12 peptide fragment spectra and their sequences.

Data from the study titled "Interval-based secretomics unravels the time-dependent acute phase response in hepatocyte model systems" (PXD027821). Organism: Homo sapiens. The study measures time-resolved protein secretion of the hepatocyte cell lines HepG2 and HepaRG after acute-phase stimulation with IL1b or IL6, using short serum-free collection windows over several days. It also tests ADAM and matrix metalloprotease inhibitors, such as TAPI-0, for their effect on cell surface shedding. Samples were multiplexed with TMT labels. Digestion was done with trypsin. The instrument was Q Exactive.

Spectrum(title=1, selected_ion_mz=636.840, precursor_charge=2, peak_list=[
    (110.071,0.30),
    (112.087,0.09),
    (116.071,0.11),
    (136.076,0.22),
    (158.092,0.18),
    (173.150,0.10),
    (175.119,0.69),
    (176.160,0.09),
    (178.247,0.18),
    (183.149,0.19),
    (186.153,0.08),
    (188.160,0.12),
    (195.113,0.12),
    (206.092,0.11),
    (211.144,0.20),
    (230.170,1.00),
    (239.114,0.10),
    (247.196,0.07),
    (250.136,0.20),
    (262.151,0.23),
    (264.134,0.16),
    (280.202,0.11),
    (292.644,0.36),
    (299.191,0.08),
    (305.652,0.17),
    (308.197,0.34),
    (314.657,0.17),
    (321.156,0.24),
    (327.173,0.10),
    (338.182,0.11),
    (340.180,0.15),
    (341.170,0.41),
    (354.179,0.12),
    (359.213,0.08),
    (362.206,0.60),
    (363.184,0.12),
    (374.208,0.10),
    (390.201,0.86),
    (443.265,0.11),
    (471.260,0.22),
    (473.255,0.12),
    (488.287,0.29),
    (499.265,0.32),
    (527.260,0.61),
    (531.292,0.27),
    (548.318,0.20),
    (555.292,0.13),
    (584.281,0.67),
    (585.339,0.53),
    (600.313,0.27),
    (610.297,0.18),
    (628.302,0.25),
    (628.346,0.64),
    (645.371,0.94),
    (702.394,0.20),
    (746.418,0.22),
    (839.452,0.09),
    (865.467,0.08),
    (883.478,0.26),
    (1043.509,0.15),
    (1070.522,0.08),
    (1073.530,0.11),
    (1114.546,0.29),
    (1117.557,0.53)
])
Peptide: [TMT6plex]-C[Carbamidomethyl]HTPPLYR
Estimated probability: 0.99
Calculated mass: 1271.6648 Da
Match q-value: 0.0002
Species: Homo sapiens
Precursor neutral mass: 1271.665 Da
Order taken from the database: P5-L6
Annotation: y_1 (175.119) | y_2 (338.182) | y_4 (548.318) | y_5 (645.371) | y_6 (746.418) | y_7 (883.478) | b_1 (390.201) | b_2 (527.260) | b_3 (628.302) | b_4(2+) (363.184) | y_1-NH3 (158.092) | y_2-NH3 (321.156) | y_4-NH3 (531.292) | y_5-NH3 (628.346) | y_7-H2O (865.467) | b_3-H2O (610.297) | b_4-H2O(2+) (354.179) | a_1 (362.206) | a_2 (499.265) | a_3 (600.313) | PL-CO internal (183.149) | PP internal (195.113) | PL internal (211.144) | HT internal (239.114) | PPL internal (308.197) | PLY internal (374.208) | PPLY internal (471.260) | imm(H) (110.071) | imm(R-NH3) (112.087) | imm(Y) (136.076) | intact tag (230.170)

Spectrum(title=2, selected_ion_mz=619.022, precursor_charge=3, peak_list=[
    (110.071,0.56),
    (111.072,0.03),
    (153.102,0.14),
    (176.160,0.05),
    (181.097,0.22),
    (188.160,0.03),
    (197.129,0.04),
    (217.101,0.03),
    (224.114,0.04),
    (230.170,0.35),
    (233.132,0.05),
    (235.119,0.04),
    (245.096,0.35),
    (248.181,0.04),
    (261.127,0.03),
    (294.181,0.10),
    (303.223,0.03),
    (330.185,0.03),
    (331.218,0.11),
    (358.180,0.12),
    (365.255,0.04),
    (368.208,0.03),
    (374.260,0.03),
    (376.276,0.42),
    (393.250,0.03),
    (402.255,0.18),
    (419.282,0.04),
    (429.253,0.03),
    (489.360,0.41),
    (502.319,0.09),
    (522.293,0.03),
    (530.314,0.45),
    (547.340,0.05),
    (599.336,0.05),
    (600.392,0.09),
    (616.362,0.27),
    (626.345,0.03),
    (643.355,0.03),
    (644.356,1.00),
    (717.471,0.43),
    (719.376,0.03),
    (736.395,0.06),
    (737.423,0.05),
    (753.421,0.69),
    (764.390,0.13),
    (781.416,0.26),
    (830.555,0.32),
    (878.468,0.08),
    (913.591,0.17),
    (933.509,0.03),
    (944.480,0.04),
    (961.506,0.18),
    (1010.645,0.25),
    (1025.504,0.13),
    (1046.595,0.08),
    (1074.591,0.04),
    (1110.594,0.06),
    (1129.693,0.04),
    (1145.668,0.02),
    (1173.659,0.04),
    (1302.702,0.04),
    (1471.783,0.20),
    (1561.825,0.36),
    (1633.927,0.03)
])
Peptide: [TMT6plex]-TAQNHPM[Oxidation]LVELK[TMT6plex]
Estimated probability: 0.99
Calculated mass: 1854.0439 Da
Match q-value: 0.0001
Species: Homo sapiens
Precursor neutral mass: 1854.044 Da
Order taken from the database: V9-E10
Annotation: y_1 (376.276) | y_2 (489.360) | y_4 (717.471) | y_5 (830.555) | b_1 (331.218) | b_2 (402.255) | b_3 (530.314) | b_4 (644.356) | b_5 (781.416) | b_6 (878.468) | b_7 (1025.504) | y_3-H2O (600.392) | y_6-CH4SO (913.591) | y_7-CH4SO (1010.645) | b_4-H2O (626.345) | b_5-NH3 (764.390) | b_7-CH4SO (961.506) | b_8-CH4SO (1074.591) | b_9-CH4SO (1173.659) | b_10-CH4SO (1302.702) | a_1 (303.223) | a_2 (374.260) | a_3 (502.319) | a_4 (616.362) | a_5 (753.421) | PM[Oxidation]-CO internal (217.101) | M[Oxidation]L-CO internal (233.132) | HP internal (235.119) | PM[Oxidation] internal (245.096) | M[Oxidation]L internal (261.127) | PM[Oxidation]L internal (358.180) | imm(H) (110.071) | intact tag (230.170)

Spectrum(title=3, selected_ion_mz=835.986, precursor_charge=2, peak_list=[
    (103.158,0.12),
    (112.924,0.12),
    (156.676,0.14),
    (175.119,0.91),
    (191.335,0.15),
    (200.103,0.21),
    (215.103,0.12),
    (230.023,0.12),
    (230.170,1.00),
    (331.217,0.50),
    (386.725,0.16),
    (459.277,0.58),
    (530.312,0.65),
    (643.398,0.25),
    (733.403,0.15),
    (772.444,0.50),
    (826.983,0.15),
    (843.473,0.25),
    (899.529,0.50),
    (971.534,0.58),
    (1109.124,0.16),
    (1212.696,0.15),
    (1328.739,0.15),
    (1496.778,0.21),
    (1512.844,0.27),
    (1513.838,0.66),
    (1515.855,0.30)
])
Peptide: [TMT6plex]-TQALEAQIVALER
Estimated probability: 0.99
Calculated mass: 1669.9566 Da
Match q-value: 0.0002
Species: Homo sapiens
Precursor neutral mass: 1669.957 Da
Order taken from the database: I8-E12
Annotation: y_1 (175.119) | y_8 (899.529) | y_11 (1212.696) | b_1 (331.217) | b_2 (459.277) | b_3 (530.312) | b_4 (643.398) | b_5 (772.444) | b_6 (843.473) | b_7 (971.534) | prec-H2O(2+) (826.983) | QA internal (200.103) | intact tag (230.170)

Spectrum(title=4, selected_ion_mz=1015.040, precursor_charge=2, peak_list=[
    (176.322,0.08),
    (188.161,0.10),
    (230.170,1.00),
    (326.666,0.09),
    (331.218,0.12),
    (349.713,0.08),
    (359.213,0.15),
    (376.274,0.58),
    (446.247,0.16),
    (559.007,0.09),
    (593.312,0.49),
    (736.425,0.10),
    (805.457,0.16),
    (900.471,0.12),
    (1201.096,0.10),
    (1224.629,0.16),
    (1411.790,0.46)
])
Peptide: [TMT6plex]-ESFLVTGSQDC[Carbamidomethyl]TVK[TMT6plex]
Estimated probability: 0.90
Calculated mass: 2028.0603 Da
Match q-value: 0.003
Species: Homo sapiens
Precursor neutral mass: 2028.065 Da
Order taken from the database: L4-V5, T6-D10, C11-V13
Annotation: y_1 (376.274) | y_4 (736.425) | y_9 (1224.629) | b_1 (359.213) | b_2 (446.247) | b_3 (593.312) | b_5 (805.457) | a_1 (331.218) | intact tag (230.170)

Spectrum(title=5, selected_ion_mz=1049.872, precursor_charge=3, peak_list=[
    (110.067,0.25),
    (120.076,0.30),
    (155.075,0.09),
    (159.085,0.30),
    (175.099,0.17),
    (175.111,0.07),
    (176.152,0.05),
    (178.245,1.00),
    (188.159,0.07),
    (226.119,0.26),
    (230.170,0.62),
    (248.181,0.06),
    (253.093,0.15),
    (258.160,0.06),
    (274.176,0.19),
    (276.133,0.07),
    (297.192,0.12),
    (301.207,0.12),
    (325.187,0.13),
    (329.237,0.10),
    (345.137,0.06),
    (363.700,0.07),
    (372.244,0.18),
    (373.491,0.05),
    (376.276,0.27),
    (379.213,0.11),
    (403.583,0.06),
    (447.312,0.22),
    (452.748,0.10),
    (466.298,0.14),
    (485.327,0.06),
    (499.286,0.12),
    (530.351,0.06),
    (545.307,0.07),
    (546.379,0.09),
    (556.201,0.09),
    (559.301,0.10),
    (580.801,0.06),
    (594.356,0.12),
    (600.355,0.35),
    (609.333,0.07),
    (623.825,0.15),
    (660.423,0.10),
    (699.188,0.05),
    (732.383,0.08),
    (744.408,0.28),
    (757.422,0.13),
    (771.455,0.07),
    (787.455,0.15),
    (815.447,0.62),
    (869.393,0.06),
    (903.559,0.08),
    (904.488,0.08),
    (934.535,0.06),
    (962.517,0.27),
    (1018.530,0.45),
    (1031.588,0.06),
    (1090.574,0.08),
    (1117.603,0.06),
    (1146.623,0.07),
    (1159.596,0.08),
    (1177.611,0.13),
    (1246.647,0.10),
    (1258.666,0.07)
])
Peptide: [TMT6plex]-AALDSGAFQSVWVSTDHDEIENVAK[TMT6plex]
Estimated probability: 0.99
Calculated mass: 3146.5926 Da
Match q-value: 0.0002
Species: Homo sapiens
Precursor neutral mass: 3146.594 Da
Order taken from the database: S5-G6, V11-H17, E19-E21
Annotation: y_1 (376.276) | y_2 (447.312) | y_3 (546.379) | y_4 (660.423) | y_7 (1031.588) | y_8 (1146.623) | b_1 (301.207) | b_2 (372.244) | b_3 (485.327) | b_4 (600.355) | b_6 (744.408) | b_7 (815.447) | b_8 (962.517) | b_9 (1090.574) | b_10 (1177.611) | y_5-H2O (771.455) | b_10-H2O (1159.596) | b_11-H2O (1258.666) | a_7 (787.455) | GAF internal (276.133) | intact tag (230.170)

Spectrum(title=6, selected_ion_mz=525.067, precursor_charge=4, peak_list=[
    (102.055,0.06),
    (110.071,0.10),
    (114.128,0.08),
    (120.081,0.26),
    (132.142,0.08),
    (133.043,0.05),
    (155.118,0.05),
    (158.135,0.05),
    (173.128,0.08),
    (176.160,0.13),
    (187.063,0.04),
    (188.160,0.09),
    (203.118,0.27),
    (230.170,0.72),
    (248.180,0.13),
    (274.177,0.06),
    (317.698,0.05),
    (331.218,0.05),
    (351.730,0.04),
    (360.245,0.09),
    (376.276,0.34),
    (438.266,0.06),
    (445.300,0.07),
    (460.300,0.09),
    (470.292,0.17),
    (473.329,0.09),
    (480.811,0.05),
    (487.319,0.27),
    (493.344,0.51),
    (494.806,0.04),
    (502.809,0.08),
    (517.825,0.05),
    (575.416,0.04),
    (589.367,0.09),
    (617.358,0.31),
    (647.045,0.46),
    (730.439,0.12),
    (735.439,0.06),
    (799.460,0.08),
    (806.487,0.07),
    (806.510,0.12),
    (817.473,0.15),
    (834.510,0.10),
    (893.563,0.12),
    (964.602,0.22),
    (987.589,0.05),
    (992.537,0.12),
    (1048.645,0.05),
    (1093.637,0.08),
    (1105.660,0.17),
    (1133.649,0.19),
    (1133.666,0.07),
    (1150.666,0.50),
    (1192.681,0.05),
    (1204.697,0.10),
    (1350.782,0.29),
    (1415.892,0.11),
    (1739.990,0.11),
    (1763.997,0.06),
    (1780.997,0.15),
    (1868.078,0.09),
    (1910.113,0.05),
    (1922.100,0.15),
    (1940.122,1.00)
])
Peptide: [TMT6plex]-TRFISLGEAC[Carbamidomethyl]K[TMT6plex]K[TMT6plex]
Estimated probability: 0.99
Calculated mass: 2096.2385 Da
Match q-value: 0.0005
Species: Homo sapiens
Precursor neutral mass: 2096.239 Da
Order taken from the database: C10-K11
Annotation: y_1 (376.276) | y_3 (893.563) | y_4 (964.602) | y_5 (1093.637) | y_6 (1150.666) | y_8 (1350.782) | b_1 (331.218) | b_2 (487.319) | b_3(2+) (317.698) | b_5 (834.510) | b_7(2+) (502.809) | b_8 (1133.649) | b_9 (1204.697) | b_2-NH3 (470.292) | b_3-NH3 (617.358) | b_4-NH3 (730.439) | b_5-NH3 (817.473) | b_7-NH3 (987.589) | a_5 (806.510) | a_8 (1105.660) | imm(E) (102.055) | imm(F) (120.081) | imm(C(cam)) (133.043) | intact tag (230.170)

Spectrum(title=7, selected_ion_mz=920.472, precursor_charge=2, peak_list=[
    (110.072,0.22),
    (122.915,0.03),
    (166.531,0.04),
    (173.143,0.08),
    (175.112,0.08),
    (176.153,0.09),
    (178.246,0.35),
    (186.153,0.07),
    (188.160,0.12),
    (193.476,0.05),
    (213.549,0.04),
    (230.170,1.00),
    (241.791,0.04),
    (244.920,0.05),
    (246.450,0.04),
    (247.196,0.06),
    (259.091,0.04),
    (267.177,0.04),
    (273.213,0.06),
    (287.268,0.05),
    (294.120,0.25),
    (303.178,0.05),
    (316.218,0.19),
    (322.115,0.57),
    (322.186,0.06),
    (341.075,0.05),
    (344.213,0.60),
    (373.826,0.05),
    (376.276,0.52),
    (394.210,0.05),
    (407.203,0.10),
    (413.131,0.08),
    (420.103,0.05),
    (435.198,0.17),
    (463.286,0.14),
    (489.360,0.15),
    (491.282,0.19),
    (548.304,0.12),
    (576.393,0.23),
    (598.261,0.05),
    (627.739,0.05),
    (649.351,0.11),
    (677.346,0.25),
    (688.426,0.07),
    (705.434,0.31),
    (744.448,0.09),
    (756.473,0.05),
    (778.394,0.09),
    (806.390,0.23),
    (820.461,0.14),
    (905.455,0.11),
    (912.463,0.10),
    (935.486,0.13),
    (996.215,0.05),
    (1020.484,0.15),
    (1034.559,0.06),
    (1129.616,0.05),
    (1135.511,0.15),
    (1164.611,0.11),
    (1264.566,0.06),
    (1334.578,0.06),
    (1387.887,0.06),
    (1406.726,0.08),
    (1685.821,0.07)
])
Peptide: [TMT6plex]-NFGEEVDDESLK[TMT6plex]
Estimated probability: 0.99
Calculated mass: 1838.9304 Da
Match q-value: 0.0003
Species: Homo sapiens
Precursor neutral mass: 1838.929 Da
Order taken from the database: none
Annotation: y_1 (376.276) | y_2 (489.360) | y_3 (576.393) | y_4 (705.434) | y_5 (820.461) | y_6 (935.486) | y_7 (1034.559) | b_1 (344.213) | b_2 (491.282) | b_3 (548.304) | b_4 (677.346) | b_5 (806.390) | b_6 (905.455) | b_7 (1020.484) | b_8 (1135.511) | a_1 (316.218) | a_2 (463.286) | a_4 (649.351) | a_5 (778.394) | EE internal (259.091) | intact tag (230.170)

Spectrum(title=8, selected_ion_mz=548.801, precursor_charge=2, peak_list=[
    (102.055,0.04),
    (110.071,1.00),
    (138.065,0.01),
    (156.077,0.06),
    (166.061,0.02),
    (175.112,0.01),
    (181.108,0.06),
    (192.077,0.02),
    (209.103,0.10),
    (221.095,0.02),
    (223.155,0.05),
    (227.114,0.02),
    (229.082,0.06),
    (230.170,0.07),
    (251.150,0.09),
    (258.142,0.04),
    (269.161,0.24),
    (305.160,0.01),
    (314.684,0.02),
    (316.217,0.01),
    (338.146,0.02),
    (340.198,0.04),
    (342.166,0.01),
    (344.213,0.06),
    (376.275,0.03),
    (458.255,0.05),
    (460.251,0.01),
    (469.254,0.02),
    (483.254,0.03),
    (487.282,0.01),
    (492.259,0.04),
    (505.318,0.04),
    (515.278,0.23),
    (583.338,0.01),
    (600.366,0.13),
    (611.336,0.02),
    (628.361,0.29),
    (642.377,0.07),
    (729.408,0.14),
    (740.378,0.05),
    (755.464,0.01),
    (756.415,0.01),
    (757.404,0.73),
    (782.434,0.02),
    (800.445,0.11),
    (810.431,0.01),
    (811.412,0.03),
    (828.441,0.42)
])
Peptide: [TMT6plex]-NNGLEAHL
Estimated probability: 0.99
Calculated mass: 1095.5876 Da
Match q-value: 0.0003
Species: Homo sapiens
Precursor neutral mass: 1095.587 Da
Order taken from the database: none
Annotation: y_2 (269.161) | y_3 (340.198) | b_1 (344.213) | b_2 (458.255) | b_3 (515.278) | b_4 (628.361) | b_5 (757.404) | b_6 (828.441) | b_7(2+) (483.254) | y_2-H2O (251.150) | b_4-NH3 (611.336) | b_5-NH3 (740.378) | b_6-H2O (810.431) | b_6-NH3 (811.412) | a_1 (316.217) | a_3 (487.282) | a_4 (600.366) | a_5 (729.408) | a_6 (800.445) | AH-CO internal (181.108) | AH internal (209.103) | EAH internal (338.146) | imm(E) (102.055) | imm(H) (110.071) | intact tag (230.170)

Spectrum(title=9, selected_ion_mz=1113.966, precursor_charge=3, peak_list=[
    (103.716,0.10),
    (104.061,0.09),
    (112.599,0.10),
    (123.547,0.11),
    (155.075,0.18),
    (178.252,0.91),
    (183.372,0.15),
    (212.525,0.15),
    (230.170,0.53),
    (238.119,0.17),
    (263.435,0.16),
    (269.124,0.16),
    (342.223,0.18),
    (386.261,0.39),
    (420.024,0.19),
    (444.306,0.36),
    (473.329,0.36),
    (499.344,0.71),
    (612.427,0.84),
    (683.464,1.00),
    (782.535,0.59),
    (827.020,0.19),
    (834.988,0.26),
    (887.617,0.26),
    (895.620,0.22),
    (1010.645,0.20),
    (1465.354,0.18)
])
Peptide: [TMT6plex]-GVLIAVLDTGVDPGAPGM[Oxidation]QVTTDGK[TMT6plex]PK[TMT6plex]
Estimated probability: 0.90
Calculated mass: 3338.8728 Da
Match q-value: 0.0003
Species: Homo sapiens
Precursor neutral mass: 3338.876 Da
Order taken from the database: G1-V2, T9-D23, G24-K25, P26-K27
Annotation: y_2 (473.329) | y_4 (887.617) | y_4(2+) (444.306) | b_2 (386.261) | b_3 (499.344) | b_4 (612.427) | b_5 (683.464) | b_6 (782.535) | b_7 (895.620) | b_8 (1010.645) | intact tag (230.170)

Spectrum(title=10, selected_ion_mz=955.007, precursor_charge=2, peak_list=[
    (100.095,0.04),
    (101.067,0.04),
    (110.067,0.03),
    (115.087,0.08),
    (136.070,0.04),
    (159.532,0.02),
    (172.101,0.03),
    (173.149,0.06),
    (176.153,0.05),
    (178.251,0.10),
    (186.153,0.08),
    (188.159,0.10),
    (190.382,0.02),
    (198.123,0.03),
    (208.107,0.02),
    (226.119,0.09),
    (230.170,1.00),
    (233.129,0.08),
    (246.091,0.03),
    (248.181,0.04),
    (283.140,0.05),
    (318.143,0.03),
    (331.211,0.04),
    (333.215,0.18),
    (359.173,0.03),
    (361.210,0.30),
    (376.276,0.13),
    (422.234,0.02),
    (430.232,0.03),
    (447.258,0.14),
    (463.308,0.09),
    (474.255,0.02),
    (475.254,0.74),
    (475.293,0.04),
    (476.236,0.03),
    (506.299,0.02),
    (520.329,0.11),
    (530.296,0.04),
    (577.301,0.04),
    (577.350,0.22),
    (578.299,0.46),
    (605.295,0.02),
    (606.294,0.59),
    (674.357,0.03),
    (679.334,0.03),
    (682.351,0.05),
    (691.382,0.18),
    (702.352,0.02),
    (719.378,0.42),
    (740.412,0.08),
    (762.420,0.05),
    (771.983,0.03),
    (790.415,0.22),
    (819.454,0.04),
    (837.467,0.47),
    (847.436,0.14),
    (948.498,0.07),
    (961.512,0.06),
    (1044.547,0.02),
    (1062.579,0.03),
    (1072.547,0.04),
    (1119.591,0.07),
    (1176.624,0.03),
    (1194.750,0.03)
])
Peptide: [TMT6plex]-MNMLAGPQPYGGSK[TMT6plex]
Estimated probability: 0.99
Calculated mass: 1908.0003 Da
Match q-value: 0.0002
Species: Homo sapiens
Precursor neutral mass: 1907.999 Da
Order taken from the database: P7-Q8
Annotation: y_1 (376.276) | y_2 (463.308) | y_3 (520.329) | y_4 (577.350) | y_5 (740.412) | y_6 (837.467) | y_8 (1062.579) | y_9 (1119.591) | b_1 (361.210) | b_2 (475.254) | b_3 (606.294) | b_4 (719.378) | b_5 (790.415) | b_6 (847.436) | b_8 (1072.547) | y_6-H2O (819.454) | y_7-NH3 (948.498) | b_4-NH3 (702.352) | a_1 (333.215) | a_2 (447.258) | a_3 (578.299) | a_4 (691.382) | a_5 (762.420) | a_8 (1044.547) | PQ-CO internal (198.123) | PQ internal (226.119) | NM internal (246.091) | GPQ internal (283.140) | PYG internal (318.143) | NML internal (359.173) | intact tag (230.170)

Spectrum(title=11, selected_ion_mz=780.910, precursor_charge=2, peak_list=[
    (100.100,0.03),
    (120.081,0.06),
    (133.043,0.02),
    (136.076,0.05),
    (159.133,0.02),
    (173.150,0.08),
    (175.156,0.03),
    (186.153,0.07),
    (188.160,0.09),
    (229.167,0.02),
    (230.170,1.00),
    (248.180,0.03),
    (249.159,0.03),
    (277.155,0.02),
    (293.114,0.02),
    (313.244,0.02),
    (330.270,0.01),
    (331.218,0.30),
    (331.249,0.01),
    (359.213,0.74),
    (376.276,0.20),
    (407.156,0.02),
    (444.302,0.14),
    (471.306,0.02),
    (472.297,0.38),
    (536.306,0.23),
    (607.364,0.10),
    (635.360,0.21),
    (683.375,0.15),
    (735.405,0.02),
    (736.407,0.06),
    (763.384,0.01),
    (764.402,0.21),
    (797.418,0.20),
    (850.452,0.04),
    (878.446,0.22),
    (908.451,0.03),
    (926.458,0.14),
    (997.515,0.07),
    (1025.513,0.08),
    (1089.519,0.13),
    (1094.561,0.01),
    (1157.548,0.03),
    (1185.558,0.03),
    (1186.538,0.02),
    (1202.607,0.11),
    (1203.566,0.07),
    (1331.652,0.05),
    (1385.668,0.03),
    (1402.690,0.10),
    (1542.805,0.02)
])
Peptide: [TMT6plex]-ELYENFC[Carbamidomethyl]K[TMT6plex]
Estimated probability: 0.99
Calculated mass: 1559.8060 Da
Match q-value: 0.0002
Species: Homo sapiens
Precursor neutral mass: 1559.805 Da
Order taken from the database: none
Annotation: y_1 (376.276) | y_2 (536.306) | y_3 (683.375) | y_4 (797.418) | y_5 (926.458) | y_6 (1089.519) | y_7 (1202.607) | b_1 (359.213) | b_2 (472.297) | b_3 (635.360) | b_4 (764.402) | b_5 (878.446) | b_6 (1025.513) | y_5-H2O (908.451) | a_1 (331.218) | a_2 (444.302) | a_3 (607.364) | a_4 (736.407) | a_5 (850.452) | a_6 (997.515) | LY-CO internal (249.159) | LY internal (277.155) | YE internal (293.114) | YEN internal (407.156) | imm(F) (120.081) | imm(C(cam)) (133.043) | imm(Y) (136.076) | intact tag (230.170)

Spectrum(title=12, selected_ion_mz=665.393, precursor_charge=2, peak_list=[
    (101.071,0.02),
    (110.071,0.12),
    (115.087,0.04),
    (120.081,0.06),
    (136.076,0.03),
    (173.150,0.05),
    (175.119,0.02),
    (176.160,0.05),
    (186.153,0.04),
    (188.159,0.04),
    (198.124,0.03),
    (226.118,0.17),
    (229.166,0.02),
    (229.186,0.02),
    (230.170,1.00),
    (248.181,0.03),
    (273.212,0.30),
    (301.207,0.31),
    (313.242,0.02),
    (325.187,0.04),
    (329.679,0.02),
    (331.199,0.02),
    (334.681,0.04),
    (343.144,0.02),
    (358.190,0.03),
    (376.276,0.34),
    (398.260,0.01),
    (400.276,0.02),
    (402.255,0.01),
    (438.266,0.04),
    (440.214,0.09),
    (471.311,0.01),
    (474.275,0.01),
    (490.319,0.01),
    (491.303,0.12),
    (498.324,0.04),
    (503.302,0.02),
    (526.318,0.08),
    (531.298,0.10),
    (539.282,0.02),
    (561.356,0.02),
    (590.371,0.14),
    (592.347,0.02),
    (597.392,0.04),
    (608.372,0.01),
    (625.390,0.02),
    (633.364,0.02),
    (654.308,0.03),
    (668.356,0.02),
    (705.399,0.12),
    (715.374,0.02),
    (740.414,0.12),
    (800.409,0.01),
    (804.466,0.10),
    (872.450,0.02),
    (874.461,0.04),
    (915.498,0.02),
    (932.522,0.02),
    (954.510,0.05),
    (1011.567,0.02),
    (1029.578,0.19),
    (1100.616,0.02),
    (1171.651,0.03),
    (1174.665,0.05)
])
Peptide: [TMT6plex]-APQVDVDK[TMT6plex]
Estimated probability: 0.99
Calculated mass: 1328.7706 Da
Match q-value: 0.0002
Species: Homo sapiens
Precursor neutral mass: 1328.771 Da
Order taken from the database: none
Annotation: y_1 (376.276) | y_2 (491.303) | y_3 (590.371) | y_4 (705.399) | y_5 (804.466) | y_6 (932.522) | y_7 (1029.578) | b_1 (301.207) | b_2 (398.260) | b_3 (526.318) | b_4 (625.390) | b_5 (740.414) | b_7 (954.510) | y_2-NH3 (474.275) | y_6-NH3 (915.498) | y_7-H2O (1011.567) | a_1 (273.212) | a_3 (498.324) | a_4 (597.392) | PQ-CO internal (198.124) | PQ internal (226.118) | PQV internal (325.187) | PQVD internal (440.214) | PQVDV internal (539.282) | PQVDVD internal (654.308) | imm(Q) (101.071) | intact tag (230.170)